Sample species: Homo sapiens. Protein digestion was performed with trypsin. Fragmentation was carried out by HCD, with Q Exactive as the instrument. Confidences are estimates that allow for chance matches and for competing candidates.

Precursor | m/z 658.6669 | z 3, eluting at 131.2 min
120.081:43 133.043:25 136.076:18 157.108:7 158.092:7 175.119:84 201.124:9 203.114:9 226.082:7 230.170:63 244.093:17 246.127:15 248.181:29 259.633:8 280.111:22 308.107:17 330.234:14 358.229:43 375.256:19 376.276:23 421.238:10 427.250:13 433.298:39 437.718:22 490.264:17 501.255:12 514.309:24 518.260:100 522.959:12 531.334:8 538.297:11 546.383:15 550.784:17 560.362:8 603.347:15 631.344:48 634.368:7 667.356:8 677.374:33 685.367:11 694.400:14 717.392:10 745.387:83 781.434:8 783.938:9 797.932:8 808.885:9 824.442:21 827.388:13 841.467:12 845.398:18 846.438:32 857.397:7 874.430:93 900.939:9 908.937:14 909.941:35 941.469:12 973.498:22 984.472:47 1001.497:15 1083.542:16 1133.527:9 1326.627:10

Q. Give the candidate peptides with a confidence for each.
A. (+229.16)-QC(+57.02)LNEVC(+57.02)FYSLRR (99%)

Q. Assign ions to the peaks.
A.
518.260 b2
874.430 b5
175.119 y1
745.387 b4
230.170 tag ion
631.344 b3
984.472 y7-NH3
120.081 Imm-F
358.229 b1
677.374 y5-NH3
846.438 a5
133.043 Imm-C(cam)
514.309 y4-NH3
973.498 b6
280.111 internal C(+57.02)F-CO
824.442 y6-NH3
136.076 Imm-Y
244.093 internal NE
308.107 internal C(+57.02)F
490.264 a2
550.784 y8++
1083.542 y8-NH3
1001.497 y7
603.347 a3
694.400 y5
330.234 a1
501.255 y7++
841.467 y6
717.392 a4
421.238 y6++
1326.627 y10-NH3
808.885 y12++
201.124 internal SL
1133.527 b7
531.334 y4
226.082 internal NE-H2O
857.397 b5-NH3
158.092 y1-NH3
157.108 y1-H2O

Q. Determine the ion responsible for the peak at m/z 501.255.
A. The ion observed at m/z 501.255 is y7++. It represents the last 7 residues (CFYSLRR), charge 2+.

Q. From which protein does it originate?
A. Microfibrillar-associated protein 2 (MFAP2, P55001), residues 116 to 128.

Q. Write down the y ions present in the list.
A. y1, y4, y5, y6, y7, y8 and y12.